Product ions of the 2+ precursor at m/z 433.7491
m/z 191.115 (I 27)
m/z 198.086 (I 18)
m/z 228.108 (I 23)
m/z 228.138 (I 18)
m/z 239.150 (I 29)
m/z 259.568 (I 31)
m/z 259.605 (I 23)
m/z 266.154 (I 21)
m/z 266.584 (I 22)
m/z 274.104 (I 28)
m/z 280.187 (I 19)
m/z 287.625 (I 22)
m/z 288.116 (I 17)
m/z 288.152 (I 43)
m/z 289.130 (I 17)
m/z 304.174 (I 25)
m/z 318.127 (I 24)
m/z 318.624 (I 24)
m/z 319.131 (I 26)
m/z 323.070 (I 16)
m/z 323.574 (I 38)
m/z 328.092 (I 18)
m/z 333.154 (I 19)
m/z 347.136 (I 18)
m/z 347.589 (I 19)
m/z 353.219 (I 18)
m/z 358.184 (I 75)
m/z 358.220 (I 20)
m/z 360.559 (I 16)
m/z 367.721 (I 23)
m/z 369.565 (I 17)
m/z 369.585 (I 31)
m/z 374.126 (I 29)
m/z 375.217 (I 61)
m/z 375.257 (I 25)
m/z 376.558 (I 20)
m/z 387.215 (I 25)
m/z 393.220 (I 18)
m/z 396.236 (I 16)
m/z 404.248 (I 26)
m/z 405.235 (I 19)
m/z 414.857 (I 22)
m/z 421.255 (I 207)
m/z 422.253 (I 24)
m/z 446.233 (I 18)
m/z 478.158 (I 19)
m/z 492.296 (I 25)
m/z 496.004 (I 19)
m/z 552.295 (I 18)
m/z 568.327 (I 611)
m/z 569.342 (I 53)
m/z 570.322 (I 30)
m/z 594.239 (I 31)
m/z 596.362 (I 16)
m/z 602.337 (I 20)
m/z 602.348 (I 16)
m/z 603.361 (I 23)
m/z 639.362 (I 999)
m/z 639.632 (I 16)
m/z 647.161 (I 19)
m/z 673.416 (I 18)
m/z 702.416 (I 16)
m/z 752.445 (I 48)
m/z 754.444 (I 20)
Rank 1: GGLAFRVF
Chance of being right: 0.99
Modified residues: none
Bonds covered: 6 of 7
Taxon: Mus musculus
Measured neutral mass: 865.484 Da
Order not shown by the fragments: V7-F8
Peak labels:
b3	228.138
internal FR	304.174
y7(2+)	405.235
y3	421.255
b5	446.233
y4	568.327
b6	602.337
y5	639.362
y6	752.445

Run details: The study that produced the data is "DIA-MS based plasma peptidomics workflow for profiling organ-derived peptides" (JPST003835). Sample from Mus musculus. Recorded for this sample: material: plasma; extract: endogenous peptide extract. Protease treatment was omitted before the peptides were measured. Measured on timsTOF HT.